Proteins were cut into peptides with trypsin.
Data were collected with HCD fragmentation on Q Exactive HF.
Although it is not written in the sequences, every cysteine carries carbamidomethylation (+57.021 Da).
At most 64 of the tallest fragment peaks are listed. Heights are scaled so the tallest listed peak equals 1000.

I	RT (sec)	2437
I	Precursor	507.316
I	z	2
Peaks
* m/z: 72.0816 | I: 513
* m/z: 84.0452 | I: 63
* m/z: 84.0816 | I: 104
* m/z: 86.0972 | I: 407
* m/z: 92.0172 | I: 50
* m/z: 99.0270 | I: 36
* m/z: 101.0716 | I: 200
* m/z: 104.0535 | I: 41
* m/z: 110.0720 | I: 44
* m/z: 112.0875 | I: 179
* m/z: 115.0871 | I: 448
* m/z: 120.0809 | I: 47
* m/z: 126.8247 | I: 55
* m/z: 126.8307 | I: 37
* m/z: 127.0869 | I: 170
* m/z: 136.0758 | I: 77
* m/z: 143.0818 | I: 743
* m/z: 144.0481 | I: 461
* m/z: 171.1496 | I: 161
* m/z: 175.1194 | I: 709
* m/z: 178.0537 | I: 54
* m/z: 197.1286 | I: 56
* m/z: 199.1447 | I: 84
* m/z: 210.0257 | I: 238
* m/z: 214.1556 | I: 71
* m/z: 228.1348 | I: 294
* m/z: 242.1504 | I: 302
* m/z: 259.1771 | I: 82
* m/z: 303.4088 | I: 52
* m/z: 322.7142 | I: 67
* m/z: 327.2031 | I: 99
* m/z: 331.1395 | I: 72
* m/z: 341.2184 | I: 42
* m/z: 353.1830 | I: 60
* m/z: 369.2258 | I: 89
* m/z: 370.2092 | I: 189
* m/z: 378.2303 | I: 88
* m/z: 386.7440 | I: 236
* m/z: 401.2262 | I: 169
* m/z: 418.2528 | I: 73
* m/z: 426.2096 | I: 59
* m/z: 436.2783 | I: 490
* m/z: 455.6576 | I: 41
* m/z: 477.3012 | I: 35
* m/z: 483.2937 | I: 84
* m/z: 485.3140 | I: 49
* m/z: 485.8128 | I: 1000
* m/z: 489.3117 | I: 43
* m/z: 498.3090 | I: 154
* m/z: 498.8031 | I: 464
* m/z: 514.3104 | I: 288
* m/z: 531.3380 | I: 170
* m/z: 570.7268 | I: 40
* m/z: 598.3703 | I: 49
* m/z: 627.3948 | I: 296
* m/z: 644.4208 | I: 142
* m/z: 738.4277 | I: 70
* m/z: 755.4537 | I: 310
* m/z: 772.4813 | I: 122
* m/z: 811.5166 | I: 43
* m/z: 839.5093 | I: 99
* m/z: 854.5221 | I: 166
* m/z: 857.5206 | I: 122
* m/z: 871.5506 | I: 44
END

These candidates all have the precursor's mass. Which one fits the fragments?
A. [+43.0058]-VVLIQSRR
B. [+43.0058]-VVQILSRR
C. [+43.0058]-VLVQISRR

Choose B, [+43.0058]-VVQILSRR. The b and y ion matches total 9 for A, 14 for B and 8 for C.

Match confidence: 90%
Annotation: 143.0818 is b1, 175.1194 is y1, 72.0816 is Imm-V, 436.2783 is y7 2+, 498.8031 is precursor-NH3 2+, 115.0871 is a1, 86.0972 is Imm-L/I, 755.4537 is y6-NH3, 242.1504 is b2, 627.3948 is y5-NH3, 228.1348 is VQ internal, 514.3104 is y4-NH3, 386.7440 is y6 2+, 101.0716 is Imm-Q, 370.2092 is b3, 112.0875 is Imm-R-NH3, 531.3380 is y4, 401.2262 is y3-NH3, 854.5221 is y7-NH3, 498.3090 is precursor-H2O 2+, 644.4208 is y5, 772.4813 is y6, 839.5093 is b7, 378.2303 is y6-NH3 2+, 483.2937 is b4, 418.2528 is y3, 214.1556 is a2, 322.7142 is y5 2+, 84.0452 is Imm-Q-NH3, 353.1830 is b3-NH3, 871.5506 is y7, 811.5166 is a7, 341.2184 is VQI internal